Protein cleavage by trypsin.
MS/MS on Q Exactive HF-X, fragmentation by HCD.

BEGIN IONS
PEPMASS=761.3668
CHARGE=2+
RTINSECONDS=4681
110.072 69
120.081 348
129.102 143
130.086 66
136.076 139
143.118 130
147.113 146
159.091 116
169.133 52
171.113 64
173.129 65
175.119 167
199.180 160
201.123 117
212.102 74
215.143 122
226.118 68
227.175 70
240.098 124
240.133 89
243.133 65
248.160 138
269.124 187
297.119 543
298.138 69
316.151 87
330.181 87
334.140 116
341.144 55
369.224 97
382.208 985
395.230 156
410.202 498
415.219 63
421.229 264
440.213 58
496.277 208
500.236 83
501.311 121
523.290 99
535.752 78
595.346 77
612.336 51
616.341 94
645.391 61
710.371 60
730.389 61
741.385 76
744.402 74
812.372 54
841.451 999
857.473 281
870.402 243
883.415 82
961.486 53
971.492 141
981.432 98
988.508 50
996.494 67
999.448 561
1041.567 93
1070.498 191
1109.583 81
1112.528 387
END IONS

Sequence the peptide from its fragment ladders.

The neutral mass is 1520.719 Da for the 2+ precursor at m/z 761.3668.

With water plus a proton (19.018) as the starting point, the y ladder from the C-terminus reads:
y1 147.113: +128.095 = K
y2 248.160: +101.047 = T
y3 395.230: +147.070 = F
y4 496.277: +101.047 = T
y5 595.346: +99.069 = V
y6 710.371: +115.025 = D
y7 870.402: +160.031 = C(+57.02)
y8 999.448: +129.046 = E
y9 1112.528: +113.080 = L/I
Mass difference, last y ion to MH+: 409.20 = a stretch that the mass alone does not identify

b-ion ladder, read starting at the N-terminus, from a single proton (1.007):
b? 240.098: +239.091 = a stretch that the mass alone does not identify
b? 297.119: +57.021 = G
b? 410.202: +113.083 = L/I
b? 523.290: +113.088 = L/I

That gives [239.091 Da]GLLEC[+57.0215]DVTFTK; these steps do not settle the rest. L is written for L/I.

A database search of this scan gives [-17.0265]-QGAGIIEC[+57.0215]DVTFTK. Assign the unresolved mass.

- [-17.0265]-QGA: calculated 239.091, observed 239.091
The whole peptide comes to 1520.718 Da, against 1520.719 measured.

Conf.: 99%
Peak assignments: [(120.08, "immonium F"), (129.10, "y1-H2O"), (130.09, "y1-NH3"), (147.11, "y1"), (212.10, "a3"), (240.10, "b3"), (248.16, "y2"), (269.12, "a4"), (297.12, "b4"), (298.14, "int. DVT-H2O"), (316.15, "int. DVT"), (382.21, "a5"), (395.23, "y3"), (410.20, "b5"), (496.28, "y4"), (523.29, "b6"), (595.35, "y5"), (710.37, "y6"), (870.40, "y7"), (981.43, "y8-H2O"), (999.45, "y8"), (1112.53, "y9")]